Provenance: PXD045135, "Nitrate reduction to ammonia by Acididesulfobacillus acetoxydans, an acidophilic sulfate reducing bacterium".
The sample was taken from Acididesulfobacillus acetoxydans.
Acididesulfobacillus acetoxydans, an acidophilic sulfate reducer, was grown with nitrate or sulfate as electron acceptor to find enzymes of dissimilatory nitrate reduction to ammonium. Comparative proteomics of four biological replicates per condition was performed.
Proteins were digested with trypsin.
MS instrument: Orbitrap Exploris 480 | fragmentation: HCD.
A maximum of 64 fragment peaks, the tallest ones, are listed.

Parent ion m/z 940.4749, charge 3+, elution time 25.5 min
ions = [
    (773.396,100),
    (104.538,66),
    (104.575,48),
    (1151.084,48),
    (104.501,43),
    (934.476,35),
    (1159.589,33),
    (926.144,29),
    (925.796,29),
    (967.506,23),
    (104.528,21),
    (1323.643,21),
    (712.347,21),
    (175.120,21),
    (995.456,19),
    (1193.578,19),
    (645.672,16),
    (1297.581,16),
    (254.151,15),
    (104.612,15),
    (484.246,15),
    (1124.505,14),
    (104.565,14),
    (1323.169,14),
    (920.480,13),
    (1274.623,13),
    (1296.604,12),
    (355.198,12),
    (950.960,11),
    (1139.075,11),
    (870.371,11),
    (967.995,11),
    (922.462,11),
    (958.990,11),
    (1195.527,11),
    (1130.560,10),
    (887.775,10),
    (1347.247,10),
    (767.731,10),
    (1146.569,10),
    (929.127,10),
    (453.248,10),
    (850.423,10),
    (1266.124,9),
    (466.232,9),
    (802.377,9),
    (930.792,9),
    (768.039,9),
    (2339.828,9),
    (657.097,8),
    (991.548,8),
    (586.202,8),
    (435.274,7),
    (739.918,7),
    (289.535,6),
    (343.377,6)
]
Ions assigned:
ion	m/z
y1	175.120
y3	435.274
y7	920.480
y9	1146.569
y16(2+)	967.506
y20(2+)	1159.589
y22(2+)	1274.623
b24(2+)	1323.169
y16-NH3(2+)	958.990
y20-NH3(2+)	1151.084
y22-NH3(2+)	1266.124
b3-H2O	254.151
b4-H2O	355.198
b5-H2O	484.246
parent-H2O(3+)	934.476
Ranking:
1) GTLTEPGTESPYRGRAPEENLELFR (0.90)
PTMs: none
Formula: C122H191N35O42
Calculated monoisotopic mass: 2818.3886 Da
Mass error: +5.1 ppm
Share of listed intensity explained: 28%
From protein: Glutamine--tRNA ligase (glnS, A0A8S0VX68)
Neutral mass: 2818.403 Da
Residues the ladder does not order: G1-L3, T4-E5, P6-E9, S10-A16, P17-E18, E19-E22, L23-F24